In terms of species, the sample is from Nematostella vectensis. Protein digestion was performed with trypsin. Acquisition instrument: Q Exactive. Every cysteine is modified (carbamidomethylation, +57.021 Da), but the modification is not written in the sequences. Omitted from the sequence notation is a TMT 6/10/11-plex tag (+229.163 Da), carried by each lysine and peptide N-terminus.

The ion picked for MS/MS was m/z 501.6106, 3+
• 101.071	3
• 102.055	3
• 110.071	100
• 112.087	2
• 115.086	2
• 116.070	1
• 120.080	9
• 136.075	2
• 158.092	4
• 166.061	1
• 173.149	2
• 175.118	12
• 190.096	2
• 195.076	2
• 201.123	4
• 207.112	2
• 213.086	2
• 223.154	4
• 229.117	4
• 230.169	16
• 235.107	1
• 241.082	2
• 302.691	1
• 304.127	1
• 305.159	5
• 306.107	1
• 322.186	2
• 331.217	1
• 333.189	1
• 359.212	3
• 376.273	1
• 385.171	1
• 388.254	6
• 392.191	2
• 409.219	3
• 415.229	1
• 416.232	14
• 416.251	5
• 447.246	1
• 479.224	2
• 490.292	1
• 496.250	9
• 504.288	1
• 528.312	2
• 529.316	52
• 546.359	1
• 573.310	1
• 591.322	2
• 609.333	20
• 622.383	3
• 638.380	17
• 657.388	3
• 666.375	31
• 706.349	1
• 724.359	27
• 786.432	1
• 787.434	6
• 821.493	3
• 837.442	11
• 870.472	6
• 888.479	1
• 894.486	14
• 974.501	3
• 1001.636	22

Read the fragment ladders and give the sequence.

Precursor m/z = 501.6106, charge = 3+, neutral mass = 1501.810 Da.

We read the y series from the C-terminus, starting from water plus a proton (19.018):
y1 175.118: +156.100 = R
y2 322.186: +147.068 = F
y3 409.219: +87.033 = S
y4 496.250: +87.031 = S
y5 609.333: +113.083 = L/I
y6 724.359: +115.026 = D
y7 837.442: +113.083 = L/I
y8 974.501: +137.059 = H
Last y ion to whole peptide (MH+): 528.32 = a gap (could be L/I + W, after taking off the terminal +229.16, in either order)

b series from the N-terminal end, starting value H+ (1.007):
b1 359.212: +358.205 = E with the terminal +229.16
b2 416.232: +57.020 = G
b3 529.316: +113.084 = L/I
b4 666.375: +137.059 = H
b6 894.486: +228.111 = a gap (could be D + L/I, or E + V, or M + P, in either order)

EGIHIDLSSFR, calculated mass 1501.809 Da, is the peptide that was matched. Note that the steps do not separate L from I.

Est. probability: 99%
Ion assignments:
102.06 imm(E)
110.07 imm(H)
112.09 imm(R-NH3)
120.08 imm(F)
158.09 y1-NH3
175.12 y1
201.12 internal LS
207.11 internal SF-CO
229.12 internal ID
230.17 cleaved tag
235.11 internal SF
305.16 y2-NH3
322.19 y2
331.22 a1
359.21 b1
392.19 y3-NH3
409.22 y3
416.23 b2
479.22 y4-NH3
496.25 y4
504.29 b7(2+)
529.32 b3
591.32 b9(2+)
609.33 y5
638.38 a4
666.38 b4
706.35 y6-H2O
724.36 y6
837.44 y7
894.49 b6
974.50 y8